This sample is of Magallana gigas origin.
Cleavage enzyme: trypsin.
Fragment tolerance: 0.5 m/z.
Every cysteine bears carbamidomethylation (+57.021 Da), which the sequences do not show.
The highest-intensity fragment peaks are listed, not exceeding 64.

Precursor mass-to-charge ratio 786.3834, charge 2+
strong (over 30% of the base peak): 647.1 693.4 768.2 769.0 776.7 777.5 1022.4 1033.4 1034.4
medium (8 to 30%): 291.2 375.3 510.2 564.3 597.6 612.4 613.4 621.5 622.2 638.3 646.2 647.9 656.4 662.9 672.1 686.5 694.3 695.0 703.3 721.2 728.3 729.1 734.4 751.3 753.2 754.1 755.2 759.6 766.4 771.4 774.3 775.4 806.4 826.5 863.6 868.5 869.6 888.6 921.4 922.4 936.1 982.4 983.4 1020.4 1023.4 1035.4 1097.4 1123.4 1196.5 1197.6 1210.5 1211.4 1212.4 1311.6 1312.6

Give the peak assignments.
291.2 → y3 +GSK
564.3 → y5 +CI
693.4 → y6 +E
806.4 → y7 +I
921.4 → y8 +D
1022.4 → y9 +T
1123.4 → y10 +T
1210.5 → y11 +S
1311.6 → y12 +T
656.4 → y12²⁺
766.4 → b7
777.5 → prec-H2O²⁺
694.3 → y6 13C
922.4 → y8 13C
1023.4 → y9 13C
1211.4 → y11 13C
1312.6 → y12 13C

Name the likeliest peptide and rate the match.
FLTSTTDIECIGSK
How sure: almost certain

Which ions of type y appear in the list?
y3, y5, y6, y7, y8, y9, y10, y11 and y12.

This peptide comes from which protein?
L-ascorbate oxidase (A0A8W8HU16), residues 565 to 578 (shared; other genes: 1).